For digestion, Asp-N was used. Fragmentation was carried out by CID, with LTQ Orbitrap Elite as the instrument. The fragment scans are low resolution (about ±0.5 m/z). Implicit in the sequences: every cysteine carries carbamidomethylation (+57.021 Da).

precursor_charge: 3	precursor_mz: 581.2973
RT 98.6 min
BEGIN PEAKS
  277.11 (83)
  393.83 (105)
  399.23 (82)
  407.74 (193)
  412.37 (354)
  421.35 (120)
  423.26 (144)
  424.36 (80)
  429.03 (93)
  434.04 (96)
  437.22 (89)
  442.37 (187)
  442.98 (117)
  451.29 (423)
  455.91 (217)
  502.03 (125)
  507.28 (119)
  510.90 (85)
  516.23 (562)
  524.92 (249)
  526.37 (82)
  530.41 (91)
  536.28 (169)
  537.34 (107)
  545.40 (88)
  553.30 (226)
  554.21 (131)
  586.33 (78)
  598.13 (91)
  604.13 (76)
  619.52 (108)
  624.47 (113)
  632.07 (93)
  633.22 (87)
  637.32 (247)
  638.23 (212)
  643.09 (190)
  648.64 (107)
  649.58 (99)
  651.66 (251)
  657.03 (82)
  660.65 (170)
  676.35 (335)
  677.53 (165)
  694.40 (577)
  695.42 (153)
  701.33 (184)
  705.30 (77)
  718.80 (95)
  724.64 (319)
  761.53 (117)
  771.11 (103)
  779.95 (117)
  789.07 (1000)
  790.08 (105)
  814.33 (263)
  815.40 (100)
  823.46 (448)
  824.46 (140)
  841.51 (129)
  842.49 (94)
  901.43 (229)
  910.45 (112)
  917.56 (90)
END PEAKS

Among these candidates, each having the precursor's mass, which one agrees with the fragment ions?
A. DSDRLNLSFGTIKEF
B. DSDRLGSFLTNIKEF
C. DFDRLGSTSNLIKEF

A, peptide DSDRLNLSFGTIKEF.

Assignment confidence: 99%
Peak assignments: b14^2 = 789.07; y6 = 694.40; b9-H2O^2 or b9-NH3^2 = 516.23; b8^2 = 451.29; y7-H2O^2 = 412.37; y6-H2O = 676.35; b13^2 = 724.64; b7 or y14^2 = 814.33; b9^2 = 524.92; y5 = 637.32; b8 = 901.43; b10^2 = 553.30; b7^2 = 407.74; b6 = 701.33; y4 = 536.28; y6-H2O iso1 = 677.53; y6 iso1 = 695.42; y3 = 423.26; y7 = 841.51; y7^2 = 421.35; y2-H2O = 277.11; b11^2 = 604.13